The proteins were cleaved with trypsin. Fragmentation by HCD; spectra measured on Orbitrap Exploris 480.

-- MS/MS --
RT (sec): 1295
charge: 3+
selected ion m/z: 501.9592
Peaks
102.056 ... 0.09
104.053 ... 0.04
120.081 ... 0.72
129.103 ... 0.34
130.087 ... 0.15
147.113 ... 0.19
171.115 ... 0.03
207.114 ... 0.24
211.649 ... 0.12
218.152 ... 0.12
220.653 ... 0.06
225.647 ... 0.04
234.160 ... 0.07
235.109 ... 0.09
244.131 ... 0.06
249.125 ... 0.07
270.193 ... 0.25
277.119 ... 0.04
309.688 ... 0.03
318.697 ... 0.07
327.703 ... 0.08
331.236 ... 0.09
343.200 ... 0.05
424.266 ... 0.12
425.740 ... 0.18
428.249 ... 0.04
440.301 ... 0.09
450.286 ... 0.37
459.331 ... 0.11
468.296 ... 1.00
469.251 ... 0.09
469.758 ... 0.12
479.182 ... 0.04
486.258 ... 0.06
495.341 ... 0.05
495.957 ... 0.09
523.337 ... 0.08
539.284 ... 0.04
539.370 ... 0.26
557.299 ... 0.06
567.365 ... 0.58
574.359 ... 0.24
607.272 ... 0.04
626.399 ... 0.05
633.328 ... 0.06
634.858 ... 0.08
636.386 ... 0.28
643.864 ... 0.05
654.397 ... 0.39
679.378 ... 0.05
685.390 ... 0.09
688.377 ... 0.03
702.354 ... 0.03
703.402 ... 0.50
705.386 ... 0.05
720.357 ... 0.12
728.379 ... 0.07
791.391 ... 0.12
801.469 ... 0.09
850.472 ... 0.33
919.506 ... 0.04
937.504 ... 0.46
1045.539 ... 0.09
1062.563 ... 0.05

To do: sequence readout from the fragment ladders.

The precursor's neutral mass is 1502.856 Da, given m/z 501.9592 and charge 3+.

y fragments, read from the C-terminus, starting with one water and one proton (19.018):
y1 147.113: +128.095 = K
y2 218.152: +71.039 = A
y3 331.236: +113.084 = L/I
y4 459.331: +128.095 = K
y5 574.359: +115.028 = D
y6 703.402: +129.043 = E
y7 850.472: +147.070 = F
y8 937.504: +87.032 = S
Step from the last y ion to MH+: 566.36 = a gap of unknown composition

b fragments, read from the N-terminus, starting with one proton (1.007):
b2 270.193: +269.186 = possibly L/I + R
b4 468.296: +198.103 = possibly P + T
b5 567.365: +99.069 = V
b6 654.397: +87.032 = S
b7 801.469: +147.072 = F
b9 1045.539: +244.070 = possibly D + E, or M(+15.99) + P

So far the sequence reads <269.186><198.103>VSFEDKLAK, with masses in place of the unread parts. Mass does not tell L from I, so L stands for either.

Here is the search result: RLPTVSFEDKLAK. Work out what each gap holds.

- RL: calculated 269.185, observed 269.186
- PT: calculated 198.100, observed 198.103
Peptide mass: 1502.846 Da (calculated).

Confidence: confident, 99%
Peak annotations: 102.056 is immonium E | 120.081 is immonium F | 129.103 is y1-H2O | 130.087 is y1-NH3 | 147.113 is y1 | 207.114 is SF-CO internal | 218.152 is y2 | 225.647 is b4-H2O++ | 235.109 is SF internal | 244.131 is DK internal | 249.125 is FE-CO internal | 270.193 is b2 | 277.119 is FE internal | 318.697 is b6-H2O++ | 327.703 is b6++ | 331.236 is y3 | 343.200 is y6-H2O++ | 425.740 is y7++ | 440.301 is a4 | 450.286 is b4-H2O | 459.331 is y4 | 468.296 is b4 | 469.251 is y8++ | 479.182 is SFED internal | 486.258 is EDKL internal | 495.957 is precursor-H2O+++ | 539.370 is a5 | 567.365 is b5 | 574.359 is y5 | 626.399 is a6 | 634.858 is b11-H2O++ | 636.386 is b6-H2O | 643.864 is b11++ | 654.397 is b6 | 679.378 is b12++ | 685.390 is y6-H2O | 703.402 is y6 | 801.469 is b7 | 850.472 is y7 | 937.504 is y8 | 1045.539 is b9